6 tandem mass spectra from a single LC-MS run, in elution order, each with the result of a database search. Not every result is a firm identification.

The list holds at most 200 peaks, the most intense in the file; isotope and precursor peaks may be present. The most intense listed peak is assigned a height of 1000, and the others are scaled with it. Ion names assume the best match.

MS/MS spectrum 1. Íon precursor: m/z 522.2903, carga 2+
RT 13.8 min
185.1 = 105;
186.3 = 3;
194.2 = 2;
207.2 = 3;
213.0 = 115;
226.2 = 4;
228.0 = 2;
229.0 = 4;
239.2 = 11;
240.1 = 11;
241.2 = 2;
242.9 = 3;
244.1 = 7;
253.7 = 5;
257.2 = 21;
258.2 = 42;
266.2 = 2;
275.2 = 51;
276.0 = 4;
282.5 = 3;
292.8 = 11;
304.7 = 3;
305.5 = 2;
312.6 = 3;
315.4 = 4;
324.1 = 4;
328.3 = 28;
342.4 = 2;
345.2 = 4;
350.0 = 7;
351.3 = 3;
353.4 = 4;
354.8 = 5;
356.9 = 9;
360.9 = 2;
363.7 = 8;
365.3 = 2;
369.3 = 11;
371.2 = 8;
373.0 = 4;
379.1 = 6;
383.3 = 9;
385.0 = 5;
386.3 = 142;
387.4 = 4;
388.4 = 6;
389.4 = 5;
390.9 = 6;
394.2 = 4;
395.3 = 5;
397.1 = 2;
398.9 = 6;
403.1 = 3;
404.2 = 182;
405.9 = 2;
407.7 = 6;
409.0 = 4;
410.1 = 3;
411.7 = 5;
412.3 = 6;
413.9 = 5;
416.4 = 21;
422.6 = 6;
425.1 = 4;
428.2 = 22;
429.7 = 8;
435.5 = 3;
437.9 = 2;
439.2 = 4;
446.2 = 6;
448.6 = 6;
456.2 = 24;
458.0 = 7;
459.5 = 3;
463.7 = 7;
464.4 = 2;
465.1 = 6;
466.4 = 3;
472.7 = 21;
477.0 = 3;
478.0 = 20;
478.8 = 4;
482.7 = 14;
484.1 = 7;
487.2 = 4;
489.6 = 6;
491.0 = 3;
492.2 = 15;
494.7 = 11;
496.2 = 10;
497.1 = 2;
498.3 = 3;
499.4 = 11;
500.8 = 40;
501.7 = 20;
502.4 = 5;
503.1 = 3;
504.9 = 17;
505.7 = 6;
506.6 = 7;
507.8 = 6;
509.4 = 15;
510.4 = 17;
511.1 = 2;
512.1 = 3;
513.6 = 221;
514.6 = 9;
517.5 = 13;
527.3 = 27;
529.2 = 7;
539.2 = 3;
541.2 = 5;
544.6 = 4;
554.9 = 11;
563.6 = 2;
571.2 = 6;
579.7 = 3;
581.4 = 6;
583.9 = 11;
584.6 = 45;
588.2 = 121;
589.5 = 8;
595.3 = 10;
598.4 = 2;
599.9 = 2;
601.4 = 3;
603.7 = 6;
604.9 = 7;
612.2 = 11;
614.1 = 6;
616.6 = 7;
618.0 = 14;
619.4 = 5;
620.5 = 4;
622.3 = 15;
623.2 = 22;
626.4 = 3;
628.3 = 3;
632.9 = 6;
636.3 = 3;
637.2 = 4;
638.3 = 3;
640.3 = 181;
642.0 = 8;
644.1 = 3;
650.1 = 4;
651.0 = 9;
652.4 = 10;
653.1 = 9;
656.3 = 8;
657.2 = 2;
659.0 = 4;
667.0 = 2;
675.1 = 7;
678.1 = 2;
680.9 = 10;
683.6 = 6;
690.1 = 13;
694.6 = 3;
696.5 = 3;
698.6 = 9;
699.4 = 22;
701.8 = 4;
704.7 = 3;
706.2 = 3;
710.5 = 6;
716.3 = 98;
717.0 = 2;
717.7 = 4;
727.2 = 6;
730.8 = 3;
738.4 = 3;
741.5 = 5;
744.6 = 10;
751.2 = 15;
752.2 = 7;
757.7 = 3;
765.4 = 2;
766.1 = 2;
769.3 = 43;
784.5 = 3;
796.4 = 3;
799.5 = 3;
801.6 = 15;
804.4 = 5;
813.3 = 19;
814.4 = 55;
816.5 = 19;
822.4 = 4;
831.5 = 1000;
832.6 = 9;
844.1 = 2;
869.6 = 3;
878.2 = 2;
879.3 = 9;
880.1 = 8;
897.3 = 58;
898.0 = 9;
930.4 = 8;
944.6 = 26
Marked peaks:
| m/z | ion |
|---|---|
| 275.2 | y2 +QK |
| 404.2 | y3 +E |
| 588.2 | y5 +AI |
| 716.3 | y6 +Q |
| 831.5 | y7 +D |
| 416.4 | y7++ |
| 944.6 | y8 +I |
| 472.7 | y8++ |
| 213.0 | b2 +VI |
| 328.3 | b3 +D |
| 456.2 | b4 +Q |
| 527.3 | b5 +A |
| 640.3 | b6 +I |
| 769.3 | b7 +E |
| 257.2 | y2-H2O |
| 258.2 | y2-NH3 |
| 699.4 | y6-NH3 |
| 814.4 | y7-NH3 |
| 623.2 | b6-NH3 |
| 185.1 | a2 |
| 428.2 | a4 |
| 513.6 | parent-H2O++ |
| 832.6 | y7 13C |
Matches:
  VIDQAIEQK, probability 0.99
Monoisotopic mass: 1042.5659 Da
Bonds covered: 7 of 8

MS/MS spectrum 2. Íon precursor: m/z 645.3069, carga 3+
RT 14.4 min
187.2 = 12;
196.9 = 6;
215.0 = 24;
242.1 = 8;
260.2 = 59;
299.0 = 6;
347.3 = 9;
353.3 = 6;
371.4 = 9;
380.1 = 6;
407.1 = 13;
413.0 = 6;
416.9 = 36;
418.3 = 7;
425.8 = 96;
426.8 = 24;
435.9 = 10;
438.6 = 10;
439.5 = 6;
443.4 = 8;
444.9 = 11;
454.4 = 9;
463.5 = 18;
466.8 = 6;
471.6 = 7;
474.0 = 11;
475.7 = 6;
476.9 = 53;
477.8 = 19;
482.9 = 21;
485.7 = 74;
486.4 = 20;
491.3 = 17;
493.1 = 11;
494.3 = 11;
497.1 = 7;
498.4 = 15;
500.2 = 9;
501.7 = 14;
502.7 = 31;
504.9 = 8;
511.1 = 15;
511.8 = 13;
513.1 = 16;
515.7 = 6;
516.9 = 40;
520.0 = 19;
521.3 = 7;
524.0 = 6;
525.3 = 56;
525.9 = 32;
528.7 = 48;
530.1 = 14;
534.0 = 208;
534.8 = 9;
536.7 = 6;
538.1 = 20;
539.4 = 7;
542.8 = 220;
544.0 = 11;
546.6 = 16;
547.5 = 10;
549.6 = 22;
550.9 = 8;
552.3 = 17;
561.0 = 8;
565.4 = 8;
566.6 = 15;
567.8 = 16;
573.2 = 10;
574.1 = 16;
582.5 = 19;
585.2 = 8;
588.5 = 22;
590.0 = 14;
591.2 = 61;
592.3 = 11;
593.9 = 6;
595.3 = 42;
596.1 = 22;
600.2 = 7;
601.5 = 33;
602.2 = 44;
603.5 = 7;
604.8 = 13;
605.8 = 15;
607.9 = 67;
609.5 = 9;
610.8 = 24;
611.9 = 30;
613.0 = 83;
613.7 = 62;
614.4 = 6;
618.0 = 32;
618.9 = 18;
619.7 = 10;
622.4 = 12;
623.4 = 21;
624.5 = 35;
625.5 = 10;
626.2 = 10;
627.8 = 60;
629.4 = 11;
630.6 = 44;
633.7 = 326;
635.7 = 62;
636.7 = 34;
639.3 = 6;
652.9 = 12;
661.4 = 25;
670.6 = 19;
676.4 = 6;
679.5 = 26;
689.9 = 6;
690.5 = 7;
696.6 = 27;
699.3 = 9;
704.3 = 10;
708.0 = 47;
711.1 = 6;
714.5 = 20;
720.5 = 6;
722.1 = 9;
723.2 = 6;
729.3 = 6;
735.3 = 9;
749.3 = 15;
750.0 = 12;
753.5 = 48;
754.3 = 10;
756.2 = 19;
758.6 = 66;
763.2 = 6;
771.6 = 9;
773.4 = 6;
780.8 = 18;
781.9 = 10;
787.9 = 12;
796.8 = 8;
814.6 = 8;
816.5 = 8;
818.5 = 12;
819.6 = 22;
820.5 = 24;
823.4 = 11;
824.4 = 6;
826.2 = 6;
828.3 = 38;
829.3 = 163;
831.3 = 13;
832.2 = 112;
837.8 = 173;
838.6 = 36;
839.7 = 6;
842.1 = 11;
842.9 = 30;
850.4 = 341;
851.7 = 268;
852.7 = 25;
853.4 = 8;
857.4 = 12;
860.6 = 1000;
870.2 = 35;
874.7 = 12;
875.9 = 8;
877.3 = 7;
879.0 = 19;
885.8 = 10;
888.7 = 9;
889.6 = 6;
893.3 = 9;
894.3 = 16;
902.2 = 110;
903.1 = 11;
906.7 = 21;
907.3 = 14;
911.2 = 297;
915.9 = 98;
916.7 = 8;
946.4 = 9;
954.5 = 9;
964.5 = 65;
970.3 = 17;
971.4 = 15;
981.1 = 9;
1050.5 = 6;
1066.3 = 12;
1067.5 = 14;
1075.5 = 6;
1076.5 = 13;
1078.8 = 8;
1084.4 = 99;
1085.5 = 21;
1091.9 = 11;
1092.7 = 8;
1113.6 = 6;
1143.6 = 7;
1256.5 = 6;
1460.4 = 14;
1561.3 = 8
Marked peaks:
| m/z | ion |
|---|---|
| 260.2 | y2 +LK |
| 595.3 | y5 +GYD |
| 753.5 | y7 +GT |
| 850.4 | y8 +P |
| 425.8 | y8++ |
| 964.5 | y9 +N |
| 482.9 | y9++ |
| 708.0 | y13++ |
| 758.6 | y14++ +T |
| 832.2 | y15++ +M(ox) |
| 860.6 | y16++ +G |
| 911.2 | y17++ +T |
| 215.0 | b2 +IT |
| 485.7 | b9++ |
| 1084.4 | b10 +N |
| 542.8 | b10++ |
| 591.2 | b11++ +P |
| 837.8 | b16++ |
| 902.2 | y17-H2O++ |
| 534.0 | b10-H2O++ |
| 829.3 | b16-H2O++ or b16-NH3++ |
| 754.3 | y7 13C |
| 1085.5 | b10 13C |
Matches:
  ITGM(ox)TGHQQNPGTGYDLK, probability 0.99
Monoisotopic mass: 1932.9000 Da
Bonds covered: 10 of 17

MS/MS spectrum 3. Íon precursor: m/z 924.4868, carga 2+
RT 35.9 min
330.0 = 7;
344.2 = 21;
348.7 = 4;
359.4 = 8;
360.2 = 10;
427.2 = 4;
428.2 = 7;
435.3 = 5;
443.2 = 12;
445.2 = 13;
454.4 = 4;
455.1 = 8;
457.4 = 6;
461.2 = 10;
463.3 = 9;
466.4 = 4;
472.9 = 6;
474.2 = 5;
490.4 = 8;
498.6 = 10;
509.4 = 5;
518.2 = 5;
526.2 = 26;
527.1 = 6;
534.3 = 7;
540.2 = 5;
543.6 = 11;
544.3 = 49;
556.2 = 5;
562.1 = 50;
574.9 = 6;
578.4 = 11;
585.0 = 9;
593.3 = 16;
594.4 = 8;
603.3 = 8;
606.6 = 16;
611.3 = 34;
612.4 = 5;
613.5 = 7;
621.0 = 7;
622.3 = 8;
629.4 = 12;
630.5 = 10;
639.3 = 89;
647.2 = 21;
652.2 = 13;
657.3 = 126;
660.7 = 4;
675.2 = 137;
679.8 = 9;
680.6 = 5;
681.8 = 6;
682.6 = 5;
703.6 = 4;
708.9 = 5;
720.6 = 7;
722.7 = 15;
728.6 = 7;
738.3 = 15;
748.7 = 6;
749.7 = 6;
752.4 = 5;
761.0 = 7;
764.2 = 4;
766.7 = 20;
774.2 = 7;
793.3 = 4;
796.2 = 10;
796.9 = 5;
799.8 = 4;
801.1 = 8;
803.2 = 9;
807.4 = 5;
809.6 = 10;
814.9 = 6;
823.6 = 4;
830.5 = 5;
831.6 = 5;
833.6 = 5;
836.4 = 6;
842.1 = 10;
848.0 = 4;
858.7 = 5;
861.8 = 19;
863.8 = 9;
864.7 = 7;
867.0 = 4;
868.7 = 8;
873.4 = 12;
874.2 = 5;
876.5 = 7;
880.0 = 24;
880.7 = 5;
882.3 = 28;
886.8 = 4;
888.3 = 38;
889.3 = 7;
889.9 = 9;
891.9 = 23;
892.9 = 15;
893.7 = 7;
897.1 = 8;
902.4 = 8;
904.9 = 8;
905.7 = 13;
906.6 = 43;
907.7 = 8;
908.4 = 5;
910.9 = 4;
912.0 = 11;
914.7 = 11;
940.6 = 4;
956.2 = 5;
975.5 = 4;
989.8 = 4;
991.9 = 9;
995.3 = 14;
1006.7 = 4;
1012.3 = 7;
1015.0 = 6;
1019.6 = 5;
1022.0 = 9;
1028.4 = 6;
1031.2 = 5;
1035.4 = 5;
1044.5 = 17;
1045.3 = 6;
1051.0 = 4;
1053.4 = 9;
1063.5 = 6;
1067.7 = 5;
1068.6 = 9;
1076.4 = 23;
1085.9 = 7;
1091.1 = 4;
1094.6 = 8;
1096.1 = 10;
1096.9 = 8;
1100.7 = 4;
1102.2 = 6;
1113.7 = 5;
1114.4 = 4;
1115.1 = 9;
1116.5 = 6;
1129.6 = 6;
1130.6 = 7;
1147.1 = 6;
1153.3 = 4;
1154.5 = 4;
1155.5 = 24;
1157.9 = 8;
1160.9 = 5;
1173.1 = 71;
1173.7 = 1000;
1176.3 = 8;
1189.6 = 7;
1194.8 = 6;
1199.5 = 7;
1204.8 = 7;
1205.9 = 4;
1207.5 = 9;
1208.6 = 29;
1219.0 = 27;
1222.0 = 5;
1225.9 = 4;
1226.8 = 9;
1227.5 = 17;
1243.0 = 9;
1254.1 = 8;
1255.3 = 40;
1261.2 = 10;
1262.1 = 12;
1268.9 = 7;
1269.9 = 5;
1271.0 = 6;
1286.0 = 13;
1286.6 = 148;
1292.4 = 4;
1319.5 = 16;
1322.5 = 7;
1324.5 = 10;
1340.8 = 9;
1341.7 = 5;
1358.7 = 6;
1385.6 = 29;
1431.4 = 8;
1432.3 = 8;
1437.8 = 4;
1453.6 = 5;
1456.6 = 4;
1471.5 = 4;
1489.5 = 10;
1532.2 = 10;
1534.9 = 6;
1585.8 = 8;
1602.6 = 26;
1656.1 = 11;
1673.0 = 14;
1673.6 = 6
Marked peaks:
| m/z | ion |
|---|---|
| 1076.4 | y9 |
| 1173.7 | y10 +P |
| 1286.6 | y11 +I |
| 1385.6 | y12 +V |
| 562.1 | b5 |
| 675.2 | b6 +I |
| 1602.6 | b14 |
| 1155.5 | y10-H2O |
| 544.3 | b5-H2O |
| 657.3 | b6-H2O |
| 647.2 | a6 |
Matches:
  TTIM(ox)VIPTNEELMIAR, probability 0.99
Monoisotopic mass: 1846.9533 Da
Bonds covered: 5 of 15

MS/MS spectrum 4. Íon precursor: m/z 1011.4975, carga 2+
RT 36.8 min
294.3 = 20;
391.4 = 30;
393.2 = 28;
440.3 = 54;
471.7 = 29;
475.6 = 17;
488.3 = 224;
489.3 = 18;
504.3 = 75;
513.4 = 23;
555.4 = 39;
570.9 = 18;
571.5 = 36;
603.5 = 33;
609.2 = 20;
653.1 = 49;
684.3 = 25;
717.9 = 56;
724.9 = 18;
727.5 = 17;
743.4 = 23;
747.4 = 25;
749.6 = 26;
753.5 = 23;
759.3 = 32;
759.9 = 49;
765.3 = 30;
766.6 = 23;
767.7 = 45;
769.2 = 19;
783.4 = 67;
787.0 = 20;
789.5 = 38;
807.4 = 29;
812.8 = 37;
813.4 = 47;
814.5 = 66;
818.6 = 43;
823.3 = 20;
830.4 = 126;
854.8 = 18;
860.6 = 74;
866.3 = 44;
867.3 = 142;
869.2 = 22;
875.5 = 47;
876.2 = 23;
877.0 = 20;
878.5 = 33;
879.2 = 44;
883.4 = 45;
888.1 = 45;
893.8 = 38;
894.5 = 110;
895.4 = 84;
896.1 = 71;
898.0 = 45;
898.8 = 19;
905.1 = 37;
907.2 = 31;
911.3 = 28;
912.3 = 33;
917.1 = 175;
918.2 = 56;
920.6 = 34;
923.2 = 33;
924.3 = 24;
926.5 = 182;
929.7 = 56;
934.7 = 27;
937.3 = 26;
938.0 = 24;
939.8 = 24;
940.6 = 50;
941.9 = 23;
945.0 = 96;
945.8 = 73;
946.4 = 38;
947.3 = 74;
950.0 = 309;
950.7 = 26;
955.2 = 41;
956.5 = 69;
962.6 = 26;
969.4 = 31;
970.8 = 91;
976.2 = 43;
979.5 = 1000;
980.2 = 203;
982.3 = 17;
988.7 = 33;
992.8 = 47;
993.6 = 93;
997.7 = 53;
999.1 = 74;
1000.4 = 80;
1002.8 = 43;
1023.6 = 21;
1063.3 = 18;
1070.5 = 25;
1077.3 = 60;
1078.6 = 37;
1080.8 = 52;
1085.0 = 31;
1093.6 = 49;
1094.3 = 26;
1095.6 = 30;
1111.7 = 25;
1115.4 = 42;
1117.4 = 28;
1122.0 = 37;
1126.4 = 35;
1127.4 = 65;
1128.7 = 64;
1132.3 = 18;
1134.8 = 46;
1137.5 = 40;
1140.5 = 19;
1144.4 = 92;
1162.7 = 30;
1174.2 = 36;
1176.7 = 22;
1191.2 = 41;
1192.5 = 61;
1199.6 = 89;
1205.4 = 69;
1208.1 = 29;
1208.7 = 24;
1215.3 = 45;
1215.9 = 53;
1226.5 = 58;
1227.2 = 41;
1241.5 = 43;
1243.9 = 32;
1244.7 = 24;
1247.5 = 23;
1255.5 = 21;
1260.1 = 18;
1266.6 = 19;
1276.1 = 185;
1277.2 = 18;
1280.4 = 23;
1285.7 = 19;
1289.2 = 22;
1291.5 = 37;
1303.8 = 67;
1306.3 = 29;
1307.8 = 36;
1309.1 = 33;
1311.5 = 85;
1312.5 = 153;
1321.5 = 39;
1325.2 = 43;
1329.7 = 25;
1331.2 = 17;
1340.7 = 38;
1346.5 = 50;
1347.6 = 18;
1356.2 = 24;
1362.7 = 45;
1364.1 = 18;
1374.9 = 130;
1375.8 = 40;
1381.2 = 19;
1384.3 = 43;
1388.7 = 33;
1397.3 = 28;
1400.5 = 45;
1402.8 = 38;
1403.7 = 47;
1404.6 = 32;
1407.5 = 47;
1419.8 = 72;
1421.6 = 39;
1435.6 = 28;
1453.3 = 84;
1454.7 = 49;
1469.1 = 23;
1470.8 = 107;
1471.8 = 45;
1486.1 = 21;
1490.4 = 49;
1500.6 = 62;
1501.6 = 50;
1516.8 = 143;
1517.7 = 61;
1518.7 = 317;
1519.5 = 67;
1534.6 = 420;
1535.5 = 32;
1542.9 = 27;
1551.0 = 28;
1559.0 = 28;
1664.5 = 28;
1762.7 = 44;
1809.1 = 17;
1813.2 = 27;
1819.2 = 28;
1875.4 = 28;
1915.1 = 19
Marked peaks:
| m/z | ion |
|---|---|
| 488.3 | y4 |
| 814.5 | y7 +LNV |
| 1000.4 | y9 +AD |
| 1199.6 | y11 +AQ |
| 1403.7 | y13 +GF |
| 926.5 | y17++ |
| 894.5 | b9 |
| 1093.6 | b11 +QA |
| 1321.5 | b13 +DL |
| 1435.6 | b14 +N |
| 1534.6 | b15 +V |
| 1762.7 | b17 +PM |
| 489.3 | y4 13C |
| 1404.6 | y13 13C |
| 1535.5 | b15 13C |
Matches:
  IGGPM(ox)M(ox)GFAQADLNVPMLK, probability 0.60
  IGGPMM(ox)GFAQADLNVPM(ox)LK, probability 0.20
  IGGPM(ox)MGFAQADLNVPM(ox)LK, probability 0.15
The doubt is over which residue is modified.

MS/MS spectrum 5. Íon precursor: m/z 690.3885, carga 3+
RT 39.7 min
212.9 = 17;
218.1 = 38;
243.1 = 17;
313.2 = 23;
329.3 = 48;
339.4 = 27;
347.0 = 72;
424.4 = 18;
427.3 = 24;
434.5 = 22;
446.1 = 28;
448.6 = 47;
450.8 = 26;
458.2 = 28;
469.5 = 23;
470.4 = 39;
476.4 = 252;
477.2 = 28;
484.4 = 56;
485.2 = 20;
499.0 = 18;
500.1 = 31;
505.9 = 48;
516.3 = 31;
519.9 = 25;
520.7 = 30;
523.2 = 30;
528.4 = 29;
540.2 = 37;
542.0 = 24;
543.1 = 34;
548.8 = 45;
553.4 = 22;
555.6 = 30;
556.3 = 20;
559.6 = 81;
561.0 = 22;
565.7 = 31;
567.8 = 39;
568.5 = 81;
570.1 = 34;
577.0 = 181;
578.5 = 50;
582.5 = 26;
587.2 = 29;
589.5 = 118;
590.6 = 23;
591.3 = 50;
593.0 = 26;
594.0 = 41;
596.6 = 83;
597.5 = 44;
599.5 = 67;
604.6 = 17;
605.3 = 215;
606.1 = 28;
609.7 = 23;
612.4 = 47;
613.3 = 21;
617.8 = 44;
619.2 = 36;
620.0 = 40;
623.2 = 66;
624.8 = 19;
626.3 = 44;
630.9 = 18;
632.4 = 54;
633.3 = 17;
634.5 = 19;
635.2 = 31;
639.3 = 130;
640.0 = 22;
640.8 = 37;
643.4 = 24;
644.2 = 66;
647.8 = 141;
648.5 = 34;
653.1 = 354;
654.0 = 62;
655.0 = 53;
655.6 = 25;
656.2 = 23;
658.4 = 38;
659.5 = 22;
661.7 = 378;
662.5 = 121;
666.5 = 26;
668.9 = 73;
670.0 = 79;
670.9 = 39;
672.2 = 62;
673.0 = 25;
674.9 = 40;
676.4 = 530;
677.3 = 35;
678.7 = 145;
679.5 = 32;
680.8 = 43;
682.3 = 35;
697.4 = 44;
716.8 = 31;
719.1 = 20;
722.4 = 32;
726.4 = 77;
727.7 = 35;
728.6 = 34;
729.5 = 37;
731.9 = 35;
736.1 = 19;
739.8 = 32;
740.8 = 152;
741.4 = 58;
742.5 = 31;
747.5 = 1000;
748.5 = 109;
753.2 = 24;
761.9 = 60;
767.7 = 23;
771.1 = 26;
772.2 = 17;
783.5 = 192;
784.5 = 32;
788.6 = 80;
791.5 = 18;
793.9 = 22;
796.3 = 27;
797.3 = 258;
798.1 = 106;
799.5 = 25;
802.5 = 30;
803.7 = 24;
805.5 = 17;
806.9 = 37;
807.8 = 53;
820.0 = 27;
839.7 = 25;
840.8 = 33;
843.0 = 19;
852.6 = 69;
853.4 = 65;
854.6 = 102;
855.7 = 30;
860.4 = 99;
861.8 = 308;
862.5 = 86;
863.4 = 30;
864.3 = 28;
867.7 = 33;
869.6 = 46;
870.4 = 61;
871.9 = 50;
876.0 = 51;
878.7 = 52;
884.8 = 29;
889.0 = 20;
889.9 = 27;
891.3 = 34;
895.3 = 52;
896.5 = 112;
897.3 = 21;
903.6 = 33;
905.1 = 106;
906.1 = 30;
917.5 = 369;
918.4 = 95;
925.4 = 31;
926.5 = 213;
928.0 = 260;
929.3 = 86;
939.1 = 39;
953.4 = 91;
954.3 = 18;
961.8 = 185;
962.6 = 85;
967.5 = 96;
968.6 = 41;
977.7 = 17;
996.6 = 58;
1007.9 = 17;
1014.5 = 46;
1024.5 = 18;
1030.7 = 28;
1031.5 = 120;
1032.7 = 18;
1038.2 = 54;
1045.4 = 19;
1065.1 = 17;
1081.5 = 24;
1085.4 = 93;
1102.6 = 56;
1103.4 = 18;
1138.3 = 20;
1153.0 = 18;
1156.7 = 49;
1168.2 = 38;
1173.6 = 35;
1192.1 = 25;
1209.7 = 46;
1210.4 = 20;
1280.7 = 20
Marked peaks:
| m/z | ion |
|---|---|
| 218.1 | y2 +AK |
| 476.4 | y4 +EE |
| 676.4 | y6 +SL |
| 747.5 | y7 +A |
| 860.4 | y8 +I |
| 917.5 | y9 +G |
| 1031.5 | y10 +N |
| 1102.6 | y11 +A |
| 1173.6 | y12 +A |
| 313.2 | b3 +IAK |
| 783.5 | b7 |
| 896.5 | b8 +L |
| 967.5 | b9 +A |
| 577.0 | b11++ +AN |
| 1209.7 | b12 +G |
| 605.3 | b12++ |
| 661.7 | b13++ +I |
| 740.8 | b15++ +AS |
| 797.3 | b16++ +L |
| 861.8 | b17++ +E |
| 926.5 | b18++ +E |
| 961.8 | b19++ +A |
| 596.6 | b12-H2O++ |
| 653.1 | b13-H2O++ or y19+++ |
| 477.2 | y4 13C |
| 677.3 | y6 13C |
| 748.5 | y7 13C |
| 784.5 | b7 13C |
| 897.3 | b8 13C |
| 918.4 | y9 13C |
| 968.6 | b9 13C |
| 1103.4 | y11 13C |
Matches:
  IAKIEEVLAANGIASLEEAK, probability 0.99
Monoisotopic mass: 2068.1416 Da
Bonds covered: 14 of 19

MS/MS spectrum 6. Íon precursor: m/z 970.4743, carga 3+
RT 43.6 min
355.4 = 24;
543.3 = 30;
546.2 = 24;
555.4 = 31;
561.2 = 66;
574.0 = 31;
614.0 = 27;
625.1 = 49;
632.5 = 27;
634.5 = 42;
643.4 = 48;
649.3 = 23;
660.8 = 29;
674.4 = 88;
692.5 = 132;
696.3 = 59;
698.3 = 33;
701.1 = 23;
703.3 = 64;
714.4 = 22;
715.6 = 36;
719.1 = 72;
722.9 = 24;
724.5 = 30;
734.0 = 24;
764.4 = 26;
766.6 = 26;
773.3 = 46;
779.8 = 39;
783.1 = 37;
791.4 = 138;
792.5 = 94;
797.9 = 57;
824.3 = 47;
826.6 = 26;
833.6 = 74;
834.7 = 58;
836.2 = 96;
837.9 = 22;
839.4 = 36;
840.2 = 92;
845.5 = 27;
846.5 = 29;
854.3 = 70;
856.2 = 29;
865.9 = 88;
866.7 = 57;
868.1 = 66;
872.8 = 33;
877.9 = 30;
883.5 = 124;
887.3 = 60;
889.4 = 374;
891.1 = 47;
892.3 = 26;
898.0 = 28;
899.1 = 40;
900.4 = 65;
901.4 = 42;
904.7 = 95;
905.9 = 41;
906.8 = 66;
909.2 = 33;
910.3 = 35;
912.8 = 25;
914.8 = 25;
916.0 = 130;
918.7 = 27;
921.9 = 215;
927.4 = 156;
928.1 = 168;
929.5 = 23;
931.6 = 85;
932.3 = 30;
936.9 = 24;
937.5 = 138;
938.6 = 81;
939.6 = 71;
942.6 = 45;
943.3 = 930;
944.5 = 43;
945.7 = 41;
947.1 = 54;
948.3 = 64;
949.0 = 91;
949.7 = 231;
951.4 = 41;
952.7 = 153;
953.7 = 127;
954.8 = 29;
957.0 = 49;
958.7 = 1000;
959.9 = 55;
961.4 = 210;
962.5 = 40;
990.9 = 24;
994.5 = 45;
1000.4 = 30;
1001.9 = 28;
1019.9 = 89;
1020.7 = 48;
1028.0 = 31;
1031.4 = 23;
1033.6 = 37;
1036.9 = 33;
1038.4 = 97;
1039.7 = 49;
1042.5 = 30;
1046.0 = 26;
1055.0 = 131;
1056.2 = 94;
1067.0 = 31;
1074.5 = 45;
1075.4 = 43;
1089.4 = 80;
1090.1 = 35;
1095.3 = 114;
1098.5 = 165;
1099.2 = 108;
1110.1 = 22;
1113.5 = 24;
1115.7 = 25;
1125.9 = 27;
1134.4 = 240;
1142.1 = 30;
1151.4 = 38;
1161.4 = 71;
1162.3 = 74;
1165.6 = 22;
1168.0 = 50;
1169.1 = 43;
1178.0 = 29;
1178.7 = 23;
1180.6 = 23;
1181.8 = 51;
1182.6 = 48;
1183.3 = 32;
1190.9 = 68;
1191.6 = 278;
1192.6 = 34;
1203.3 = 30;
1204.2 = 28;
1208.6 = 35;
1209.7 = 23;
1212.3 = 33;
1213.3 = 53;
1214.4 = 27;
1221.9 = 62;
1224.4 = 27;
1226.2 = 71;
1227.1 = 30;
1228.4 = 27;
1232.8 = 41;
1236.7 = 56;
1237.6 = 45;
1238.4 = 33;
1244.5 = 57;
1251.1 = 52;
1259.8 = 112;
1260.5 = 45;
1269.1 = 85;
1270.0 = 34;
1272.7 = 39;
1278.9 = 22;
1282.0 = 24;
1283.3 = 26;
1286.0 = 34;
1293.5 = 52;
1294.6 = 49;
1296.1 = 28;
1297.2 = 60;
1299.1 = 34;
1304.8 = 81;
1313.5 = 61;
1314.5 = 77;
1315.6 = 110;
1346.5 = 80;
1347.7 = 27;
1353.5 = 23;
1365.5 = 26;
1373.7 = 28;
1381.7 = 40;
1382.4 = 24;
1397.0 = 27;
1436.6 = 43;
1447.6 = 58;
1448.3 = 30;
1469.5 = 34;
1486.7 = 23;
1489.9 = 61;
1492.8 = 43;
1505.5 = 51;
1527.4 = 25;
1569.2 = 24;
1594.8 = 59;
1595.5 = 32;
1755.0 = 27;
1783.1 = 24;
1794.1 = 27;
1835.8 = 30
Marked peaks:
| m/z | ion |
|---|---|
| 555.4 | y5 |
| 692.5 | y6 +H |
| 791.4 | y7 +V |
| 904.7 | y8 +L |
| 961.4 | y9 +G |
| 1594.8 | y15 |
| 927.4 | y18++ +GMA |
| 1019.9 | y20++ +LA |
| 1055.0 | y21++ +A |
| 1098.5 | y22++ +S |
| 1134.4 | y23++ +A |
| 1259.8 | y25++ +HN |
| 840.2 | y25+++ |
| 889.4 | y26+++ +M(ox) |
| 1113.5 | b11 |
| 1244.5 | b12 +M |
| 1315.6 | b13 +A |
| 1835.8 | b18 |
| 1038.4 | b10-H2O |
| 865.9 | b17-H2O++ |
| 1269.1 | b25-H2O++ |
| 1304.8 | b26-H2O++ |
| 905.9 | y8 13C |
| 962.5 | y9 13C |
Matches:
  EDM(ox)HNASALAGMAFTNASLGLVHSLAHK, probability 0.99
Monoisotopic mass: 2908.3960 Da
Bonds covered: 16 of 27

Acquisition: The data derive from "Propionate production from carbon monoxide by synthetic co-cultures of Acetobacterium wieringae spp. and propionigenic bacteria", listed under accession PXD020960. Species listed for the study: Acetobacterium wieringae and Anaerotignum neopropionicum DSM 3847. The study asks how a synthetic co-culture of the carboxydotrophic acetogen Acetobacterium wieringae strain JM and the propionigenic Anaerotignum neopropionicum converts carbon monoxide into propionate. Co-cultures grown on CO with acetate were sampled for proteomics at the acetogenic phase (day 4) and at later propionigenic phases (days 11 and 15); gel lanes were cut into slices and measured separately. Cell pellets lysed in SDS buffer with sonication; 60 µg protein run shortly on SDS-PAGE, lane cut into four slices, reduced, alkylated, in-gel trypsin digested, C18 cleanup; nanoLC C18 reversed phase, LTQ-Orbitrap XL positive mode, data-dependent CID MS/MS, label-free quantitation. Experimental condition: strain: Acetobacterium wieringae strain JM + Anaerotignum neopropionicum DSM 3847; material: cell pellet; treatment: carbon monoxide with 20 mM acetate; medium: basal medium with 1 mM formate, 0.1 g/L yeast extract, 20 mM acetate, CO/N2/CO2 (50:30:20) headspace; time: day 4; extract: SDS lysate, in-gel trypsin digest; fraction: gel slice 2. For digestion, trypsin was used. For these spectra the fragmentation method was CID. Low-resolution MS/MS; allow 0.5 m/z on fragment masses.